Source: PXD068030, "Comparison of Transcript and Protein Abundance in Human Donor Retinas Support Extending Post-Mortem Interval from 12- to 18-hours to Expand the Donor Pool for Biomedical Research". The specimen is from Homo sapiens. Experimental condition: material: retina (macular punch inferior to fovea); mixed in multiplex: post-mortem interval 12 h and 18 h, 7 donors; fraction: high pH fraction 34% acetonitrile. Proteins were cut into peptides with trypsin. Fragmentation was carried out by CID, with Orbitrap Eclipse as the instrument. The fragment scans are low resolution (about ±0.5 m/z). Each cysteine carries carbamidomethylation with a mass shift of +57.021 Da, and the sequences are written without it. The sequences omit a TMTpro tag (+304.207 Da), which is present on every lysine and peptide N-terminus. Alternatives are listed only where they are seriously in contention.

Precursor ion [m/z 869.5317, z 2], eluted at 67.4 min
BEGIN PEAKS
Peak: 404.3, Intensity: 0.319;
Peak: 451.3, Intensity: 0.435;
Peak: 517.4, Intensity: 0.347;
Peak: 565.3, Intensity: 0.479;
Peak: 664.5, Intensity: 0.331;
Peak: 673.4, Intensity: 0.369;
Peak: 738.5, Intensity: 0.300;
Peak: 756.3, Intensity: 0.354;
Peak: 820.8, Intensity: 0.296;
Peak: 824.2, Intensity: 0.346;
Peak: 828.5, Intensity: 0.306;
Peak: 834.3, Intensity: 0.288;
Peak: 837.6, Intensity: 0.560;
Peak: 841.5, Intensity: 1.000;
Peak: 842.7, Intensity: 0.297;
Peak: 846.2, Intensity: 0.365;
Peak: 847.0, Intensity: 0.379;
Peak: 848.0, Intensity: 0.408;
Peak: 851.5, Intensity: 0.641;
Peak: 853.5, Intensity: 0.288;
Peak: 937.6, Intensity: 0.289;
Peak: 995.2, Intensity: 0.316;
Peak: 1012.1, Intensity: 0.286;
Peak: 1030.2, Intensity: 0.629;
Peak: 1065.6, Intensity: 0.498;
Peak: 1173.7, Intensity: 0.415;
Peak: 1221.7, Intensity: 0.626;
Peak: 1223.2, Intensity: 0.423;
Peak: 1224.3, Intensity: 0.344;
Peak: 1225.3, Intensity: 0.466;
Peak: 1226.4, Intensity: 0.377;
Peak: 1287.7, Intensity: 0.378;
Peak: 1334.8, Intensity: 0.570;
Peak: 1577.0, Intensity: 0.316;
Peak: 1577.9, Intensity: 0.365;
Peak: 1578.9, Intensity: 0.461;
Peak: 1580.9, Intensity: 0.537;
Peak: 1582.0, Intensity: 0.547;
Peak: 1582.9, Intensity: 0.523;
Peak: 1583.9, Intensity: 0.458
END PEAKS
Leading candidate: VIGVCQLVNK
Assignment confidence: near certain
Molecular formula: C65[13C]14H138N16[15N]4O20S; Mass error: +1.2 ppm; Explained intensity: 28%; Backbone bonds with an ion: 6 of 9; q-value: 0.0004; Organism: Homo sapiens; Observed mass: 1737.049 Da; Residues the ladder does not order: G3-V4, C5-L7
Peak annotations:
BEGIN PEAKS
Peak: 404.3, Intensity: 0.319 (b1);
Peak: 451.3, Intensity: 0.435 (y1);
Peak: 517.4, Intensity: 0.347 (b2);
Peak: 565.3, Intensity: 0.479 (y2);
Peak: 664.5, Intensity: 0.331 (y3);
Peak: 673.4, Intensity: 0.369 (b4);
Peak: 738.5, Intensity: 0.300 (n/a);
Peak: 756.3, Intensity: 0.354 (n/a);
Peak: 820.8, Intensity: 0.296 (n/a);
Peak: 824.2, Intensity: 0.346 (n/a);
Peak: 828.5, Intensity: 0.306 (n/a);
Peak: 834.3, Intensity: 0.288 (n/a);
Peak: 837.6, Intensity: 0.560 (n/a);
Peak: 841.5, Intensity: 1.000 (n/a);
Peak: 842.7, Intensity: 0.297 (n/a);
Peak: 846.2, Intensity: 0.365 (n/a);
Peak: 847.0, Intensity: 0.379 (n/a);
Peak: 848.0, Intensity: 0.408 (n/a);
Peak: 851.5, Intensity: 0.641 (n/a);
Peak: 853.5, Intensity: 0.288 (n/a);
Peak: 937.6, Intensity: 0.289 (n/a);
Peak: 995.2, Intensity: 0.316 (n/a);
Peak: 1012.1, Intensity: 0.286 (n/a);
Peak: 1030.2, Intensity: 0.629 (n/a);
Peak: 1065.6, Intensity: 0.498 (y6);
Peak: 1173.7, Intensity: 0.415 (b8);
Peak: 1221.7, Intensity: 0.626 (y8);
Peak: 1223.2, Intensity: 0.423 (n/a);
Peak: 1224.3, Intensity: 0.344 (n/a);
Peak: 1225.3, Intensity: 0.466 (n/a);
Peak: 1226.4, Intensity: 0.377 (n/a);
Peak: 1287.7, Intensity: 0.378 (b9);
Peak: 1334.8, Intensity: 0.570 (y9);
Peak: 1577.0, Intensity: 0.316 (n/a);
Peak: 1577.9, Intensity: 0.365 (n/a);
Peak: 1578.9, Intensity: 0.461 (n/a);
Peak: 1580.9, Intensity: 0.537 (n/a);
Peak: 1582.0, Intensity: 0.547 (n/a);
Peak: 1582.9, Intensity: 0.523 (n/a);
Peak: 1583.9, Intensity: 0.458 (n/a)
END PEAKS